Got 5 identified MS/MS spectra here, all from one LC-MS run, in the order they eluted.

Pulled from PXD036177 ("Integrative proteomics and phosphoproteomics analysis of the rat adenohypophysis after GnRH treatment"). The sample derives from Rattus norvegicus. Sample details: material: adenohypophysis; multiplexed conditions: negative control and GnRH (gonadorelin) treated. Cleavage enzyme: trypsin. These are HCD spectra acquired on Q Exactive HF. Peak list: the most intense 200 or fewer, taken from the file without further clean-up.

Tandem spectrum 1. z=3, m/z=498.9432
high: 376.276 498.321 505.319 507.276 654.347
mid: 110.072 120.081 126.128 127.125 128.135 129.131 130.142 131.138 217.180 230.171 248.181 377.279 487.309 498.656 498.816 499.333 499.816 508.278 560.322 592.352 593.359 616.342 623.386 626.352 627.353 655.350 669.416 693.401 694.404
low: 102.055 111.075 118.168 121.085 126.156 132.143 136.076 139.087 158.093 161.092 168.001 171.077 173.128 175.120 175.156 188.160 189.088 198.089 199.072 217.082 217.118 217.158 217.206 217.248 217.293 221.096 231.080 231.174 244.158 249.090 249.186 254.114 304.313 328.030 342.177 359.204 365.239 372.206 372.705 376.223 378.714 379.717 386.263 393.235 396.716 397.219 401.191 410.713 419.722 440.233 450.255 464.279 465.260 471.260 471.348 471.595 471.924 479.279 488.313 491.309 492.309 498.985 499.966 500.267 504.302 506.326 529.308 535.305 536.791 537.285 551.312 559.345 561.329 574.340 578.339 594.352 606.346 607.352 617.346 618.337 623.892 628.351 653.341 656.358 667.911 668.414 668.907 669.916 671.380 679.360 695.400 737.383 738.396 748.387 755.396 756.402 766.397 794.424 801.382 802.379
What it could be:
1. [+229.1629]-YASQSISGIPSR [0.90]
Molecular formula: C62[13C]4H108N17[15N]O21; Bonds covered: 9 of 11; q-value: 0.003
Peak annotations: 126.128 tag reporter | 127.125 tag reporter | 128.135 tag reporter | 129.131 tag reporter | 130.142 tag reporter | 131.138 tag reporter | 132.143 tag reporter M+1 | 136.076 imm(Y) | 158.093 y_1-NH3 | 175.120 y_1 | 230.171 cleaved tag | 231.174 cleaved tag M+1 | 342.177 y_3-NH3 | 359.204 y_3 | 365.239 a_1 | 393.235 b_1 | 464.279 b_2 | 507.276 y_10-H2O++ | 529.308 y_5 | 551.312 b_3 | 616.342 y_6 | 617.346 y_6 M+1 | 679.360 b_4 | 748.387 b_5-H2O | 766.397 b_5

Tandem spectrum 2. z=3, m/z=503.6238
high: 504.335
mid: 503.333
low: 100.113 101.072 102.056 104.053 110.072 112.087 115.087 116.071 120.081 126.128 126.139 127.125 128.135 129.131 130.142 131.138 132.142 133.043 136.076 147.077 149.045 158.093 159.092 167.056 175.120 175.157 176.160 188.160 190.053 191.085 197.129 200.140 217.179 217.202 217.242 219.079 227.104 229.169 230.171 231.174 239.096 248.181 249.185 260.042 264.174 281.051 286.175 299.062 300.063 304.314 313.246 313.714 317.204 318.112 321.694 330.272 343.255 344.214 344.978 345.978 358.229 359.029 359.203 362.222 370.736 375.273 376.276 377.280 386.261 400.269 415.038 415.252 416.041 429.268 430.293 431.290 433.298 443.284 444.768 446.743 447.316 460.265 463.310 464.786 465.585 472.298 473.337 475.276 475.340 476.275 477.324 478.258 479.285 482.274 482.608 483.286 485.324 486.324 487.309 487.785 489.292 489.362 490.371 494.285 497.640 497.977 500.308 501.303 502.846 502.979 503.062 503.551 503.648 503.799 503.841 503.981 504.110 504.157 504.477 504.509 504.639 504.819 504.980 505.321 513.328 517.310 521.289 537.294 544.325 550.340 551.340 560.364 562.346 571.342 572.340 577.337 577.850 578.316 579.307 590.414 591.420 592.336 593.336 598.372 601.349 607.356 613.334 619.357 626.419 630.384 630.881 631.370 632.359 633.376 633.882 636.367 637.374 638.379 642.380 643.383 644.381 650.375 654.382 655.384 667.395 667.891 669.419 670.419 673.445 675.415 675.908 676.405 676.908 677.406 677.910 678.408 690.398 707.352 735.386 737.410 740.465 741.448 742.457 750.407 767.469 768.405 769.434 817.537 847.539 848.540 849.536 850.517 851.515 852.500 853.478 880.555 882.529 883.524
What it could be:
1. [+229.1629]-GAAAAAVMSSSK[+229.1629] [0.99]
Molecular formula: C58[13C]8H115N15[15N]2O20S; Bonds covered: 10 of 11; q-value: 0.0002; Protein match: Sin3A associated protein 130 (Sap130, A0ABK0MAF5); Position in protein: 220-231
Peak annotations: 104.053 imm(M) | 126.128 tag reporter | 127.125 tag reporter | 128.135 tag reporter | 129.131 tag reporter | 130.142 tag reporter | 131.138 tag reporter | 132.142 tag reporter M+1 | 230.171 cleaved tag | 231.174 cleaved tag M+1 | 358.229 b_2 | 376.276 y_1 | 377.280 y_1 M+1 | 429.268 b_3 | 463.310 y_2 | 500.308 b_4 | 550.340 y_3 | 551.340 y_3 M+1 | 571.342 b_5 | 572.340 b_5 M+1 | 619.357 y_4-H2O | 637.374 y_4 | 638.379 y_4 M+1 | 642.380 b_6 | 643.383 b_6 M+1 | 644.381 b_6 M+2 | 741.448 b_7 | 742.457 b_7 M+1 | 750.407 y_5-H2O | 768.405 y_5

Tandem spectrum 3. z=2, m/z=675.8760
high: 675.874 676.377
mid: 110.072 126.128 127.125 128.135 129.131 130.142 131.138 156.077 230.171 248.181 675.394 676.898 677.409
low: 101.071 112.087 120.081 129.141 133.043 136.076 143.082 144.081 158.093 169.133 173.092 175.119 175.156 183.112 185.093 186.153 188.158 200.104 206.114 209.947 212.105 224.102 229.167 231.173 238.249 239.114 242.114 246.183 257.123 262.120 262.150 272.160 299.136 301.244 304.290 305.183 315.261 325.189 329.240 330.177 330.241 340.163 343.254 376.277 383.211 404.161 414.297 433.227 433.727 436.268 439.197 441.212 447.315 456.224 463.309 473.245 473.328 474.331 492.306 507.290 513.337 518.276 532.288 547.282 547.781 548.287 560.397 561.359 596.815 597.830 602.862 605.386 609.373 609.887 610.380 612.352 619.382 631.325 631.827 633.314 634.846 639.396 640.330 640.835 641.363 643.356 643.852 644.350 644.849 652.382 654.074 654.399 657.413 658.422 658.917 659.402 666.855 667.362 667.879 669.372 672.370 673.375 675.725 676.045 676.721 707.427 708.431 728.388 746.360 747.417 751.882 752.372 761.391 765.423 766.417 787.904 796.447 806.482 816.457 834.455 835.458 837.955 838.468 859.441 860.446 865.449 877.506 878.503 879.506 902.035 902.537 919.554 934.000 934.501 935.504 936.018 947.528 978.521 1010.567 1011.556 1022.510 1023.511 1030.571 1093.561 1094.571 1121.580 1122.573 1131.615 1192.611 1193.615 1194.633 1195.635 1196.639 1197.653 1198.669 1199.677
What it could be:
1. [+229.1629]-VYLC[+57.0215]LPNSR [0.99]
Molecular formula: C57[13C]4H100N15[15N]O16S; Bonds covered: 7 of 8; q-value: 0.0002; Protein match: CWF19 like cell cycle control factor 2 (Cwf19l2, A0ABK0M071); Position in protein: 722-730
Peak annotations: 112.087 imm(R-NH3) | 126.128 tag reporter | 127.125 tag reporter | 128.135 tag reporter | 129.131 tag reporter | 129.141 tag reporter | 130.142 tag reporter | 131.138 tag reporter | 133.043 imm(C(cam)) | 136.076 imm(Y) | 158.093 y_1-NH3 | 175.119 y_1 | 230.171 cleaved tag | 231.173 cleaved tag M+1 | 262.150 y_2 | 301.244 a_1 | 329.240 b_1 | 330.241 b_1 M+1 | 456.224 y_4-NH3 | 473.245 y_4 | 492.306 b_2 | 605.386 b_3 | 675.874 p++ | 676.377 p++ M+1 | 746.360 y_6 | 747.417 b_4-H2O | 765.423 b_4 | 859.441 y_7 | 860.446 y_7 M+1 | 878.503 b_5 | 879.506 b_5 M+1 | 1022.510 y_8 | 1023.511 y_8 M+1

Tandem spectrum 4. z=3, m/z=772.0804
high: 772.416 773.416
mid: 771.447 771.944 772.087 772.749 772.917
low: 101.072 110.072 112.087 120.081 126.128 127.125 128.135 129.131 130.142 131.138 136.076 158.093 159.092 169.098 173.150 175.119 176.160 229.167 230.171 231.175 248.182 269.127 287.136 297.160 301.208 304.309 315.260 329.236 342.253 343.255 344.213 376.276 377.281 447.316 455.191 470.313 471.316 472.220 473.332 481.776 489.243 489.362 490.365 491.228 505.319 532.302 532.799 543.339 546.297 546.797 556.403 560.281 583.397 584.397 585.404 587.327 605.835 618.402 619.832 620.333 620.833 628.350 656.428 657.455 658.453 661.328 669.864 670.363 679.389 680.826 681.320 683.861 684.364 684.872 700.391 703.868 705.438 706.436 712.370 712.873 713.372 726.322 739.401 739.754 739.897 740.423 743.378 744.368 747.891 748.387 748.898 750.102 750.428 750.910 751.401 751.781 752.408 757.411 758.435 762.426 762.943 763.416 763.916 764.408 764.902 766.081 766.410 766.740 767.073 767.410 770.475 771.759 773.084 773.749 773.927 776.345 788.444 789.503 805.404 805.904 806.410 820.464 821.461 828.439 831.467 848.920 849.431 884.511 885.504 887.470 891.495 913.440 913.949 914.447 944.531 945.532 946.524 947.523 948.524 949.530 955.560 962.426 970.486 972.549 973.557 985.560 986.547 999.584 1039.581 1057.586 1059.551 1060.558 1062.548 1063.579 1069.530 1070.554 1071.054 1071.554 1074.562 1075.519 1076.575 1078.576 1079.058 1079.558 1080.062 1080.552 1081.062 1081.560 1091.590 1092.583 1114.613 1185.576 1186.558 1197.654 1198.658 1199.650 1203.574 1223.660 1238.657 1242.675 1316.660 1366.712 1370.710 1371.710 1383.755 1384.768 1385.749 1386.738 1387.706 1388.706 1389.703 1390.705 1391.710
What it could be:
1. [+229.1629]-ARPFFNEFQGADSEIK[+229.1629] [0.99]
Molecular formula: C100[13C]8H162N24[15N]2O30; Bonds covered: 11 of 15; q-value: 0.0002; Protein match: Roundabout homolog 1 (Robo1, O55005); Position in protein: 751-766
Peak annotations: 101.072 imm(Q) | 112.087 imm(R-NH3) | 120.081 imm(F) | 126.128 tag reporter | 127.125 tag reporter | 128.135 tag reporter | 129.131 tag reporter | 130.142 tag reporter | 131.138 tag reporter | 230.171 cleaved tag | 231.175 cleaved tag M+1 | 301.208 b_1 | 344.213 y_4-H2O++ | 376.276 y_1 | 377.281 y_1 M+1 | 481.776 b_6++ | 489.362 y_2 | 490.365 y_2 M+1 | 546.297 b_7++ | 546.797 b_7++ M+1 | 618.402 y_3 | 619.832 b_8++ | 620.333 b_8++ M+1 | 620.833 b_8++ M+2 | 683.861 b_9++ | 684.364 b_9++ M+1 | 684.872 b_9++ M+2 | 705.438 y_4 | 706.436 y_4 M+1 | 712.370 b_10++ | 712.873 b_10++ M+1 | 713.372 b_10++ M+2 | 747.891 b_11++ | 748.387 b_11++ M+1 | 766.081 p-H2O+++ | 766.410 p-NH3+++ | 766.740 p-NH3+++ M+1 | 767.073 p-NH3+++ M+2 | 767.410 p-NH3+++ M+3 | 772.087 p+++ | 805.404 b_12++ | 805.904 b_12++ M+1 | 806.410 b_12++ M+2 | 820.464 y_5 | 821.461 y_5 M+1 | 831.467 b_5-NH3 | 848.920 b_13++ | 891.495 y_6 | 913.440 b_14++ | 913.949 b_14++ M+1 | 914.447 b_14++ M+2 | 944.531 b_6-H2O | 948.524 y_7 | 949.530 y_7 M+1 | 1059.551 y_8-NH3 | 1060.558 y_8-NH3 M+1 | 1074.562 b_7-NH3 | 1076.575 y_8 | 1091.590 b_7 | 1223.660 y_9 | 1238.657 b_8 | 1366.712 b_9

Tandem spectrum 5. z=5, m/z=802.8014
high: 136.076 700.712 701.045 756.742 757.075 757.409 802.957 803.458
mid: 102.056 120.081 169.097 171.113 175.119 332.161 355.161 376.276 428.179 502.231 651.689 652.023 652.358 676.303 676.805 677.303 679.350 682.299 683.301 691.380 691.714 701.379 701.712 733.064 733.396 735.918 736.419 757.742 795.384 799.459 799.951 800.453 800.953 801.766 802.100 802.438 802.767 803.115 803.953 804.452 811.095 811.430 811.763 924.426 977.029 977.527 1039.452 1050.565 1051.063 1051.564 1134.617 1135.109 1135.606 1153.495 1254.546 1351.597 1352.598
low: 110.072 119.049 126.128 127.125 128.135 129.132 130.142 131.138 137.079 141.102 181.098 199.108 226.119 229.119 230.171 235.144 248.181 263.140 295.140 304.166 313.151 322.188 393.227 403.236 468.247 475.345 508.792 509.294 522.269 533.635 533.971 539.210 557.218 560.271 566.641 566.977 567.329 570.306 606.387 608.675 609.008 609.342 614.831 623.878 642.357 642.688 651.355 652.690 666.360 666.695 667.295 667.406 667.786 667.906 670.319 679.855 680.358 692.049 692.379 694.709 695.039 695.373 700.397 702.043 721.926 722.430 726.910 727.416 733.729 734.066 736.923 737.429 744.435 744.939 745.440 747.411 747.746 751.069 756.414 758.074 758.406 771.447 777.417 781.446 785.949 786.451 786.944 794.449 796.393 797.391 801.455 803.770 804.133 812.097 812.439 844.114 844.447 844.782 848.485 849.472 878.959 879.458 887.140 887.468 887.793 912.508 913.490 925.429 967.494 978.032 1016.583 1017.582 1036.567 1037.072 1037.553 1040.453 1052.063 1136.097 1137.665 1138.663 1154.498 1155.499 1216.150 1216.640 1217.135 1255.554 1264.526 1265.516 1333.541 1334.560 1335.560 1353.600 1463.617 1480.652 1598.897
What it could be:
1. [+229.1629]-K[+229.1629]LC[+57.0215]MAALSHQPQEFPAYVEPTNDEIC[+57.0215]EAFR [0.99]
Molecular formula: C171[13C]8H275N43[15N]2O53S3; Bonds covered: 23 of 29; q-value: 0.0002; Protein match: Vitamin D-binding protein (Gc, P04276); Position in protein: 120-149
Peak annotations: 102.056 imm(E) | 110.072 imm(H) | 120.081 imm(F) | 126.128 tag reporter | 127.125 tag reporter | 128.135 tag reporter | 129.132 tag reporter | 130.142 tag reporter | 131.138 tag reporter | 136.076 imm(Y) | 137.079 imm(Y) M+1 | 141.102 int PA-CO | 169.097 int PA | 171.113 int PT-CO | 175.119 y_1 | 181.098 int PT-H2O | 199.108 int PT | 226.119 int QP | 229.119 int VE | 230.171 cleaved tag | 235.144 int YV-CO | 263.140 int YV | 295.140 int PTN-H2O | 313.151 int PTN | 322.188 y_2 | 332.161 int PAY | 355.161 int PQE | 393.227 y_3 | 428.179 int PTND | 502.231 int PQEF | 522.269 y_4 | 533.635 b_10+++ | 533.971 b_10+++ M+1 | 557.218 int PTNDE | 560.271 int PAYVE | 567.329 b_6++ | 608.675 b_12+++ | 609.008 b_12+++ M+1 | 609.342 b_12+++ M+2 | 623.878 b_7++ | 651.689 b_13+++ | 652.023 b_13+++ M+1 | 652.358 b_13+++ M+2 | 652.690 b_13+++ M+3 | 667.295 y_11-H2O++ | 667.786 y_11-NH3++ | 670.319 int PQEFPA | 676.303 y_11++ | 676.805 y_11++ M+1 | 677.303 y_11++ M+2 | 682.299 y_5 | 683.301 y_5 M+1 | 700.712 b_14+++ | 701.045 b_14+++ M+1 | 701.379 b_14+++ M+2 | 701.712 b_14+++ M+3 | 726.910 b_9-H2O++ | 727.416 b_9-H2O++ M+1 | 733.064 b_15+++ | 733.396 b_15+++ M+1 | 733.729 b_15+++ M+2 | 734.066 b_15+++ M+3 | 735.918 b_9++ | 736.419 b_9++ M+1 | 736.923 b_9++ M+2 | 737.429 b_9++ M+3 | 756.742 b_16+++ | 757.075 b_16+++ M+1 | 757.409 b_16+++ M+2 | 757.742 b_16+++ M+3 | 795.384 y_6 | 796.393 y_6 M+1 | 797.391 y_6 M+2 | 799.951 b_10++ | 800.453 b_10++ M+1 | 800.953 b_10++ M+2 | 801.455 b_10++ M+3 | 811.095 b_17+++ | 811.430 b_17+++ M+1 | 811.763 b_17+++ M+2 | 812.097 b_17+++ M+3 | 844.114 b_18+++ | 844.447 b_18+++ M+1 | 844.782 b_18+++ M+2 | 848.485 b_11++ | 887.140 b_19+++ | 887.468 b_19+++ M+1 | 912.508 b_12++ | 924.426 y_7 | 925.429 y_7 M+1 | 977.029 b_13++ | 977.527 b_13++ M+1 | 978.032 b_13++ M+2 | 1039.452 y_8 | 1040.453 y_8 M+1 | 1050.565 b_14++ | 1051.063 b_14++ M+1 | 1051.564 b_14++ M+2 | 1052.063 b_14++ M+3 | 1134.617 b_16++ | 1135.109 b_16++ M+1 | 1135.606 b_16++ M+2 | 1153.495 y_9 | 1154.498 y_9 M+1 | 1155.499 y_9 M+2 | 1216.150 b_17++ | 1254.546 y_10 | 1255.554 y_10 M+1 | 1351.597 y_11 | 1352.598 y_11 M+1 | 1353.600 y_11 M+2 | 1463.617 y_12-NH3 | 1480.652 y_12 | 1598.897 b_10